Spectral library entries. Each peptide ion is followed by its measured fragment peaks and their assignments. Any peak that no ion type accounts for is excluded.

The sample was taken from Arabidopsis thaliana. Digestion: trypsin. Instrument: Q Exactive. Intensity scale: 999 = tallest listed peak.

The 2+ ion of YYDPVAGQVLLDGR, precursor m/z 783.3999
136.076 999 immonium Y
143.118 56 int. VA-CO
169.133 343 int. PV-CO
171.112 13 int. VA
175.119 117 y1
185.092 26 int. DP-CO
197.128 189 int. PV
213.086 76 int. DP
232.140 445 y2
268.166 67 int. PVA
299.139 396 a2
312.155 82 int. DPV
327.133 47 b2
347.166 13 y3
383.192 13 int. DPVA
442.162 90 b3
460.253 31 y4
573.337 109 y5
672.409 101 y6
857.484 369 y8
894.394 91 b8
928.521 588 y9
1027.590 131 y10
1124.643 543 y11
1239.681 107 y12
Estimated probability: 0.99